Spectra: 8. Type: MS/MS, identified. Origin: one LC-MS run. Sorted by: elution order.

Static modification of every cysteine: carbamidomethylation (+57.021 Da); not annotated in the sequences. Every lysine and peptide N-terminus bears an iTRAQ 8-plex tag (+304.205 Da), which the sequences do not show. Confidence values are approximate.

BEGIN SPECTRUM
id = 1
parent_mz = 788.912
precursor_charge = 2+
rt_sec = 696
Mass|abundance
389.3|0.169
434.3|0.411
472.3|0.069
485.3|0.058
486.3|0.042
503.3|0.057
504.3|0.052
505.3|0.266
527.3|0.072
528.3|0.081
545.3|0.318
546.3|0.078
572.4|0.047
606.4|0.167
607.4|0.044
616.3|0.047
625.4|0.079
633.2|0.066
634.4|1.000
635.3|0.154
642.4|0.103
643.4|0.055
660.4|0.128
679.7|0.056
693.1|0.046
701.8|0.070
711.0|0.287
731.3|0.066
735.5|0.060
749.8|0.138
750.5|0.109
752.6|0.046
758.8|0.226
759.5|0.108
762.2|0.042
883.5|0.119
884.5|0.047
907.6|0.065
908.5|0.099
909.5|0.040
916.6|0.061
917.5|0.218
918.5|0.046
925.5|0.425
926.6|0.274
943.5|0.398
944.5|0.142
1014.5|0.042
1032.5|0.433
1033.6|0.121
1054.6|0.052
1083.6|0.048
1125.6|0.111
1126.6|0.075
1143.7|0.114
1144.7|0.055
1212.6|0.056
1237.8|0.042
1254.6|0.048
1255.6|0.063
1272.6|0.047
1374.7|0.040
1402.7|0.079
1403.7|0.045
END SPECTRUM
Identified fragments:
- 389.3: y3 +TIR
- 545.3: y4 +R
- 660.4: y5 +D
- 943.5: y8 +PGE
- 472.3: y8 2+
- 1143.7: y10 +AE
- 572.4: y10 2+
- 434.3: b1 +E
- 505.3: b2 +A
- 634.4: b3 +E
- 917.5: b6 +PGE
- 1032.5: b7 +D
- 1402.7: b10 +RTI
- 527.3: y4-H2O
- 642.4: y5-H2O
- 925.5: y8-H2O
- 1054.6: y9-H2O
- 1125.6: y10-H2O
- 616.3: b3-H2O
- 1014.5: b7-H2O
- 1272.6: b9-NH3
- 606.4: a3
- 546.3: y4 iso1
- 635.3: b3 iso1
- 918.5: b6 iso1
- 944.5: y8 iso1
- 1033.6: b7 iso1
- 1144.7: y10 iso1
- 1403.7: b10 iso1
Candidate peptides:
* EAEPGEDRTIR: 0.99
Modified residues: only the fixed ones | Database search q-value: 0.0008

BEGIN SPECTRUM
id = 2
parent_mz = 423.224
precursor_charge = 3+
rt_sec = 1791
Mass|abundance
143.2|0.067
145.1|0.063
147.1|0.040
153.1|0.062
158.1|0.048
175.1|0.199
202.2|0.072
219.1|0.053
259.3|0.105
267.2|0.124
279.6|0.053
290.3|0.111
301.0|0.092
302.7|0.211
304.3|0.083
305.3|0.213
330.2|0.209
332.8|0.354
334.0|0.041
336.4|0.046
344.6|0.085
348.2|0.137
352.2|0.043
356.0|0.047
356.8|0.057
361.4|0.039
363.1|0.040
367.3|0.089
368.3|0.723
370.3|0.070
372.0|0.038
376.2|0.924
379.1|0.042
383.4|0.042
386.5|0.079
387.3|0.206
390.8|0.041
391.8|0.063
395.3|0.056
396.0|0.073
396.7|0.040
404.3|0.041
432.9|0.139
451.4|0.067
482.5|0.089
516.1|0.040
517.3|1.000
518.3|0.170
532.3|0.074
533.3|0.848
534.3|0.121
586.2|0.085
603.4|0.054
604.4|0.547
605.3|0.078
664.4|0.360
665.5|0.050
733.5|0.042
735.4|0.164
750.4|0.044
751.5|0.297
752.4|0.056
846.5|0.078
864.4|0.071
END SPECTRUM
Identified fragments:
- 175.1: y1 +R
- 290.3: y2 +D
- 517.3: y4 +LN
- 259.3: y4 2+
- 664.4: y5 +M(+15.99)
- 332.8: y5 2+
- 735.4: y6 +A
- 368.3: y6 2+
- 533.3: b2 +VE
- 267.2: b2 2+
- 604.4: b3 +A
- 751.5: b4 +M(+15.99)
- 158.1: y1-NH3
- 387.3: y3-NH3
- 733.5: b4-H2O
- 367.3: b4-H2O 2+
- 376.2: b4 2+ or a1
- 432.9: y7 2+ or b5 2+
- 518.3: y4 iso1
- 534.3: b2 iso1
- 605.3: b3 iso1
- 665.5: y5 iso1
- 752.4: b4 iso1
Candidate peptides:
* VEAM(+15.99)LNDR: 0.99
Modified residues: oxidation on M4 | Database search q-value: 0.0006

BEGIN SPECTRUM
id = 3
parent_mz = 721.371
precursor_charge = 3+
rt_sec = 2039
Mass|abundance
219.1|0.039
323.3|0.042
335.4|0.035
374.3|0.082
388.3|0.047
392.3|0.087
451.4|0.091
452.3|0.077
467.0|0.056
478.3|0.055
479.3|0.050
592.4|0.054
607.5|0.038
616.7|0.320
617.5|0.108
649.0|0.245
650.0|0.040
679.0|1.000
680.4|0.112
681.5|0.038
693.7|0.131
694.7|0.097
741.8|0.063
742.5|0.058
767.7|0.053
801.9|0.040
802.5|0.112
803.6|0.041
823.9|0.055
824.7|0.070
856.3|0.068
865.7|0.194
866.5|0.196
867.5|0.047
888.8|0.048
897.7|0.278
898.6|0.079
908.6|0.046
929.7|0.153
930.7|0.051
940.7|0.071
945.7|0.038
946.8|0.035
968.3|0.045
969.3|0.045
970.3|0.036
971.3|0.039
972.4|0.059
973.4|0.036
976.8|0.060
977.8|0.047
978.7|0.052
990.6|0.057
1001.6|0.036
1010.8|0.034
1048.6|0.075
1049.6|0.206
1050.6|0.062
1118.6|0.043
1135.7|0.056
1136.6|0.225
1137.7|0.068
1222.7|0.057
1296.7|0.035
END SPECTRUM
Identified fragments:
- 451.4: y1 +K
- 607.5: y2 +R
- 1296.7: y8
- 649.0: y8 2+
- 741.8: y10 2+ +AD
- 680.4: b3 +M(+15.99)LD
- 866.5: b5 +AD
- 978.7: y5-H2O
- 681.5: b3 iso1
- 867.5: b5 iso1
Candidate peptides:
* M(+15.99)LDADGNEM(+15.99)IERK: 0.90
Modified residues: oxidation on M1 and oxidation on M9 | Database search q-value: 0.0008

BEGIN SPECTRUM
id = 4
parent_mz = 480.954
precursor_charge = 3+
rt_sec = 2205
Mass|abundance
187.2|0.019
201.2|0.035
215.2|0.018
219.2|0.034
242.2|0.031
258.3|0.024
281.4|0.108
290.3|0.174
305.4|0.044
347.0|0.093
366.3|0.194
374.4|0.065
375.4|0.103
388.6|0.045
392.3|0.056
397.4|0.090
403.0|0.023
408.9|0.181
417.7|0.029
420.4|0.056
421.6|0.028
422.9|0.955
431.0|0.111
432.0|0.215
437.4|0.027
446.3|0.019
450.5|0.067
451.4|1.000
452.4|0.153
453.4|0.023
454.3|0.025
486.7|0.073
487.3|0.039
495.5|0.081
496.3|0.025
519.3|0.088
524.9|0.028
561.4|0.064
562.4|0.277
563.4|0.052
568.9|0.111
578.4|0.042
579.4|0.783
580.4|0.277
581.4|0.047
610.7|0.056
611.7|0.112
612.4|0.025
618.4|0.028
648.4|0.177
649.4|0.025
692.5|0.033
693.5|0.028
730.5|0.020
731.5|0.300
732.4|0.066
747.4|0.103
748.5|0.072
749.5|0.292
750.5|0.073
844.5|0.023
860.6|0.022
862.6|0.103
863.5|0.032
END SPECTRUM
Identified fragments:
- 451.4: y1 +K
- 579.4: y2 +Q
- 290.3: y2 2+
- 692.5: y3 +L
- 347.0: y3 2+
- 397.4: y4 2+ +T
- 420.4: b1 +D
- 519.3: b2 +V
- 648.4: b3 +E
- 749.5: b4 +T
- 375.4: b4 2+
- 862.6: b5 +L
- 432.0: b5 2+
- 561.4: y2-H2O
- 562.4: y2-NH3
- 731.5: b4-H2O
- 366.3: b4-H2O 2+
- 844.5: b5-H2O
- 422.9: b5-H2O 2+
- 392.3: a1
- 452.4: y1 iso1
- 563.4: y2-NH3 iso1
- 580.4: y2 iso1
- 649.4: b3 iso1
- 732.4: b4-H2O iso1
- 750.5: b4 iso1
- 863.5: b5 iso1
Candidate peptides:
* DVETLQK: 0.99
Modified residues: only the fixed ones | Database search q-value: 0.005

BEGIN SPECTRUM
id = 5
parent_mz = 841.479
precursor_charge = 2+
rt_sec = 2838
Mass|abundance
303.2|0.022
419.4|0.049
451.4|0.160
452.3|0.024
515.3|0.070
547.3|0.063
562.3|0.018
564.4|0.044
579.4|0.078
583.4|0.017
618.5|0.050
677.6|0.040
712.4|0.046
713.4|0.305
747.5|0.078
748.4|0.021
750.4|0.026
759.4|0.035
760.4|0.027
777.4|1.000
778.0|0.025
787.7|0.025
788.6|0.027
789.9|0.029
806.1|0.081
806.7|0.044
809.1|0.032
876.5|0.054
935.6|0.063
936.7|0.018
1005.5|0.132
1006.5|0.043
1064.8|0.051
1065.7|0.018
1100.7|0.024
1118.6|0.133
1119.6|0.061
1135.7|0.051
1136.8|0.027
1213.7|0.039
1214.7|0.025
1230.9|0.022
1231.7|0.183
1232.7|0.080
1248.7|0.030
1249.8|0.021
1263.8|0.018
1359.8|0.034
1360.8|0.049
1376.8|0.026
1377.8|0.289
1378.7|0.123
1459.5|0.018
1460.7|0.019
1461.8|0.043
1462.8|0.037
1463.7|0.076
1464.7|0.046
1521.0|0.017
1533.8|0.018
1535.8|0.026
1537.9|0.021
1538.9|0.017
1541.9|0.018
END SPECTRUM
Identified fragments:
- 451.4: y1 +K
- 564.4: y2 +I
- 677.6: y3 +L
- 806.7: y4 +E
- 935.6: y5 +E
- 1064.8: y6 +E
- 1135.7: y7 +A
- 419.4: b1 +N
- 547.3: b2 +Q
- 618.5: b3 +A
- 747.5: b4 +E
- 876.5: b5 +E
- 1005.5: b6 +E
- 1118.6: b7 +L
- 1231.7: b8 +I
- 788.6: y4-H2O
- 1100.7: b7-H2O
- 1213.7: b8-H2O
- 452.3: y1 iso1
- 748.4: b4 iso1
- 936.7: y5 iso1
- 1006.5: b6 iso1
- 1065.7: y6 iso1
- 1119.6: b7 iso1
- 1136.8: y7 iso1
- 1232.7: b8 iso1
Candidate peptides:
* NQAEEELIK: 0.99
Modified residues: only the fixed ones | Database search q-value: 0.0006

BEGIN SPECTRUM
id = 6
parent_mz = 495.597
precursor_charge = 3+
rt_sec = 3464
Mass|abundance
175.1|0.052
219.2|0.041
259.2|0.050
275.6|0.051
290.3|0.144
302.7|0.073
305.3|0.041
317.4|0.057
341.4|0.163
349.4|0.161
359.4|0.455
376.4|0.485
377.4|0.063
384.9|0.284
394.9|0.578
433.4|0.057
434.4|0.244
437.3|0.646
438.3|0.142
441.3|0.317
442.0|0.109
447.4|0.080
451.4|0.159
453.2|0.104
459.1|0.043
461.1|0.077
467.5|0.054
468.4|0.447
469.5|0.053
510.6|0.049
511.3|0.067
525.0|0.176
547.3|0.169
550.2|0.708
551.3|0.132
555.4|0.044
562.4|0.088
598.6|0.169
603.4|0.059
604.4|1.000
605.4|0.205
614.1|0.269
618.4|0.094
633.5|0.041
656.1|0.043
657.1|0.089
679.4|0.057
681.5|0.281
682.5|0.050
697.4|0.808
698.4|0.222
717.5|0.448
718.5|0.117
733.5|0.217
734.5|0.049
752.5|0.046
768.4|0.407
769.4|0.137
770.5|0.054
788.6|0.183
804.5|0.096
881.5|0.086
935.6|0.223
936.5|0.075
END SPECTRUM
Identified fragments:
- 175.1: y1 +R
- 290.3: y2 +D
- 437.3: y3 +M(+15.99)
- 219.2: y3 2+
- 550.2: y4 +I
- 697.4: y5 +M(+15.99)
- 349.4: y5 2+
- 768.4: y6 +A
- 384.9: y6 2+
- 881.5: y7 +L
- 441.3: y7 2+
- 555.4: y9 2+ +VE
- 376.4: b1 +A
- 604.4: b3 +VE
- 717.5: b4 +L
- 359.4: b4 2+
- 788.6: b5 +A
- 394.9: b5 2+
- 935.6: b6 +M(+15.99)
- 468.4: b6 2+
- 525.0: b7 2+ +I
- 598.6: b8 2+ +M(+15.99)
- 656.1: b9 2+ +D
- 679.4: y5-H2O
- 447.4: a2
- 377.4: b1 iso1
- 438.3: y3 iso1
- 551.3: y4 iso1
- 605.4: b3 iso1
- 698.4: y5 iso1
- 718.5: b4 iso1
- 769.4: y6 iso1
- 936.5: b6 iso1
Candidate peptides:
* AVELAM(+15.99)IM(+15.99)DR: 0.99
Modified residues: oxidation on M6 and oxidation on M8 | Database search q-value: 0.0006

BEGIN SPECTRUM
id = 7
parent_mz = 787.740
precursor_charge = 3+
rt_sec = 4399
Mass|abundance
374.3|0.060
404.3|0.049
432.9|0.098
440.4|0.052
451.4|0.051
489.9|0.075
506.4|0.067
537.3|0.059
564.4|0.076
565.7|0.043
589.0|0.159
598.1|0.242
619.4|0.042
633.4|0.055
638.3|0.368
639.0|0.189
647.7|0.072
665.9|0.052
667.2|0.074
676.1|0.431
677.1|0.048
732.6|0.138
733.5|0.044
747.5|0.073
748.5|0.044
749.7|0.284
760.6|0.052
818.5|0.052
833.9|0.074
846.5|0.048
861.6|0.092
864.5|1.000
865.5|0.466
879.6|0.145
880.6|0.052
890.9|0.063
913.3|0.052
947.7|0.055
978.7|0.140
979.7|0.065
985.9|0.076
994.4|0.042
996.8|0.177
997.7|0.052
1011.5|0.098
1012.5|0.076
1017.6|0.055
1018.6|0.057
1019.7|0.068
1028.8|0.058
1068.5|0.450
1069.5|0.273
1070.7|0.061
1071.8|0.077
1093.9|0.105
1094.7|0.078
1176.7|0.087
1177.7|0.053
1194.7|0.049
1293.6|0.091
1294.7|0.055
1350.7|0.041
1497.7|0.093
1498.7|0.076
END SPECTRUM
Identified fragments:
- 374.3: y3 +QAR
- 537.3: y4 +Y
- 638.3: y5 +T
- 864.5: y7 +PE
- 432.9: y7 2+
- 1011.5: y8 +M(+15.99)
- 506.4: y8 2+
- 1068.5: y9 +G
- 404.3: b1 +V
- 633.4: b3 +TQ
- 732.6: b4 +V
- 879.6: b5 +F
- 978.7: b6 +V
- 1194.7: b8 +DT
- 598.1: b8 2+
- 1350.7: b10 +VG
- 676.1: b10 2+
- 1497.7: b11 +M(+15.99)
- 749.7: b11 2+
- 913.3: b14 2+ +PET
- 846.5: y7-H2O
- 861.6: b5-H2O
- 1176.7: b8-H2O
- 733.5: b4 iso1
- 865.5: y7 iso1
- 880.6: b5 iso1
- 1012.5: y8 iso1
- 1069.5: y9 iso1
- 1498.7: b11 iso1
Candidate peptides:
* VTQVFVDTVGM(+15.99)PETYQAR: 0.99
Modified residues: oxidation on M11 | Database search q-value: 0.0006

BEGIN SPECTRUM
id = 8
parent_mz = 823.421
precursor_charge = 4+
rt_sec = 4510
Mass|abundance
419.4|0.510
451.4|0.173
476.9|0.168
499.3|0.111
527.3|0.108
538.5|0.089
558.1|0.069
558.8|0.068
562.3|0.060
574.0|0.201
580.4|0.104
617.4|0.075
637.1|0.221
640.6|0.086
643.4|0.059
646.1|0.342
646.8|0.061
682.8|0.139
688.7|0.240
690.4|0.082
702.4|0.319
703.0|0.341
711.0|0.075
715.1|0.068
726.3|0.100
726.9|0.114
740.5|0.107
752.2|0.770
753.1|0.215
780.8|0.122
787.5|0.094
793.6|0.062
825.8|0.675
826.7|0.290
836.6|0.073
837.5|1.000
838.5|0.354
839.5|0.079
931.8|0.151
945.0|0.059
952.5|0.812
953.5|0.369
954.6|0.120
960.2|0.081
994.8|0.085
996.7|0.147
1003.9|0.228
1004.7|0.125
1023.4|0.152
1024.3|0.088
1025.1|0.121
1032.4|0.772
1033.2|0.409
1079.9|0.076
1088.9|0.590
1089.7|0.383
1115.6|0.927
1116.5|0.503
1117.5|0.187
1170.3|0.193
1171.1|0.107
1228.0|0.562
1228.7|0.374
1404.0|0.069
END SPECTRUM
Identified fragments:
- 451.4: y1 +K
- 580.4: y2 +E
- 740.5: y3 +C
- 837.5: y4 +P
- 419.4: y4 2+
- 952.5: y5 +D
- 476.9: y5 2+
- 1115.6: y6 +Y
- 643.4: y8 2+ +GI
- 538.5: b6 2+
- 574.0: b7 2+ +A
- 617.4: b8 2+ +S
- 646.1: b9 2+ +G
- 1404.0: b10 +I
- 702.4: b10 2+
- 752.2: b11 2+ +V
- 825.8: b12 2+ +M(+15.99)
- 931.8: b14 2+ +PD
- 960.2: b15 2+ +G
- 1003.9: b16 2+ +S
- 1032.4: b17 2+ +G
- 1088.9: b18 2+ +I
- 1170.3: b19 2+ +Y
- 1228.0: b20 2+ +D
- 562.3: y2-H2O
- 994.8: b16-H2O 2+
- 1079.9: b18-H2O 2+
- 1023.4: b17-H2O 2+ or b17-NH3 2+
- 838.5: y4 iso1
- 953.5: y5 iso1
- 1116.5: y6 iso1
Candidate peptides:
* RVLECLASGIVM(+15.99)PDGSGIYDPCEK: 0.99
Modified residues: oxidation on M12 | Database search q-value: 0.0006

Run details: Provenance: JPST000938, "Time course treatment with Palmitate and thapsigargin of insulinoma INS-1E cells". The sample is from Rattus rattus. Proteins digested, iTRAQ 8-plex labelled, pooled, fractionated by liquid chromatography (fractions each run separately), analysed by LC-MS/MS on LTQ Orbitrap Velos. Recorded for this sample: material: INS-1E insulinoma cells; strain: INS-1E. Protein digestion was performed with trypsin. For these measurements the instrument was LTQ Orbitrap Velos and fragmentation was done by CID. Low-resolution MS/MS; allow 0.5 m/z on fragment masses.